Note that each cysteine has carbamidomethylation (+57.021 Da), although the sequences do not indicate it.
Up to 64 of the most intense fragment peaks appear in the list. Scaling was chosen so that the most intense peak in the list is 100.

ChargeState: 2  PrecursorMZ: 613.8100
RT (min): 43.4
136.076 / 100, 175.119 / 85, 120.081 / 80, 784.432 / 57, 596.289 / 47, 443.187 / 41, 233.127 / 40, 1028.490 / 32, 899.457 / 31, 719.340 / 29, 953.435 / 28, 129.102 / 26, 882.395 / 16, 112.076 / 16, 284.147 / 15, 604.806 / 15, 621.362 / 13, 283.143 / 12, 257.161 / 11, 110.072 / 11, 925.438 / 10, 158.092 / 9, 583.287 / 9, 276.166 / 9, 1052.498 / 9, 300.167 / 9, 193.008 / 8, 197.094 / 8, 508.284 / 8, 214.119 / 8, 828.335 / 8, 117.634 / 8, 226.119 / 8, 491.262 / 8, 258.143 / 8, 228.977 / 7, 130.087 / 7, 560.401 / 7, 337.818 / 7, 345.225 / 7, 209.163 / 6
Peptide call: [Acetyl]-REDYLYAVR, probability 0.85
Elemental formula: C55H83N15O17 | Matched intensity: 59% | Backbone bonds with an ion: 8 of 8 | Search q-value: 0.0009 | Precursor neutral mass: 1225.605 Da | Order taken from the database: none
Peak assignments:
175.119,y1
345.225,y3
508.284,y4
621.362,y5
784.432,y6
899.457,y7
1028.490,y8
443.187,b3
719.340,b5
882.395,b6
953.435,b7
1052.498,b8
158.092,y1-NH3
257.161,y2-NH3
491.262,y4-NH3
300.167,a2
925.438,a7
604.806,parent-H2O^2+
136.076,imm Y

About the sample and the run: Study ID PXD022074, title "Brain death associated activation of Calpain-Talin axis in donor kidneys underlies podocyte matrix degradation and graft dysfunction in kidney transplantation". The sample analysed here came from Homo sapiens. Conditions of this sample: run type: fraction series; material: kidney cortex biopsy, pooled; fraction: gel slice 23. The sample was digested using trypsin. Spectra from Q Exactive HF.